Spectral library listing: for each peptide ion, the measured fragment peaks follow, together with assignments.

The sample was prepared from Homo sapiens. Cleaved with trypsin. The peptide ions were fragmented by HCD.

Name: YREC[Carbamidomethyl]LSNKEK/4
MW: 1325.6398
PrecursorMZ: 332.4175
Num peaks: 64
102.055 9 immonium E
107.049 7
110.071 6
112.087 5 immonium R-NH3
116.016 13
119.049 18
120.081 48
129.065 5
129.102 33 y1-H2O
130.086 13 y1-NH3
133.042 9 immonium C(cam)
136.075 100 immonium Y
137.116 19
143.118 5
147.044 14
147.113 12 y1
155.127 5
171.112 8
181.097 7
181.138 5
226.117 10
236.184 5
240.133 7
243.142 4
246.126 4
249.122 14
258.144 10 y2-H2O
272.069 5
276.154 6 y2
277.116 7
286.150 7
291.128 6
301.169 7
303.144 13 b2-NH3
303.176 8
303.665 5
313.149 5
320.171 8 b2
351.708 5
352.208 25
355.168 4
359.707 4 y6 2+
382.857 5
388.531 8 y9 3+
390.303 11
404.248 8 y3
407.724 7
418.189 6
421.217 5 a3
428.169 5 internal REC[Carbamidomethyl]-H2O
446.180 18 internal REC[Carbamidomethyl]
449.212 11 b3
459.216 5 internal SNKE
466.236 5
495.297 18
501.331 6
518.293 7 y4
519.351 12
528.277 5
534.304 5
552.318 45
588.295 7 y5-NH3
605.322 25 y5
609.240 10 b4
Probability correct: 0.99